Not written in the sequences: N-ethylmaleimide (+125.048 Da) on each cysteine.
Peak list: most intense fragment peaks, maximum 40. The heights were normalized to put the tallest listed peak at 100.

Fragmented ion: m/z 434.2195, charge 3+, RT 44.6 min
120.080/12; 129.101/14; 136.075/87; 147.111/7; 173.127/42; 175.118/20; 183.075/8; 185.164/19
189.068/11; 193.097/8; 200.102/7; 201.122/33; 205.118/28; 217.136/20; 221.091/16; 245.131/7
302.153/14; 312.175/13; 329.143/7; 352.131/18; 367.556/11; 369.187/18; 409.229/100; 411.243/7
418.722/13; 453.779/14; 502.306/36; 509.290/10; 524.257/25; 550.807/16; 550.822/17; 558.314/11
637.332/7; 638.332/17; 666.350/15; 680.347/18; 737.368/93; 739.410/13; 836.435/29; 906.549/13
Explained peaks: y3 (409.23), y7 (737.37), Y immonium (136.08), y8 (836.44), y3 2+ (205.12), y4 (524.26), internal ML-CO (217.14), y1 (175.12), b3 (352.13), y7 2+ (369.19), y6 (680.35), b2 (221.09), internal GML (302.15), y8 2+ (418.72), y2 (312.18), internal GM (189.07), a2 (193.10), internal GGVD (329.14), internal ML (245.13)
Match: YGMLVGGVDPHR
Confidence: firm, 99%
Other candidates: none close
Modified residues: none; Molecular formula: C57H89N17O16S; Explained intensity: 62%; Precursor neutral mass: 1299.637 Da

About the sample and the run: The study covers Yarrowia lipolytica and Rhodotorula toruloides. Recorded for this sample: strain: IFO0880; material: cells; method: label-free data-dependent acquisition, Orbitrap Fusion Lumos. Enzyme: trypsin. The experiment used HCD for fragmentation.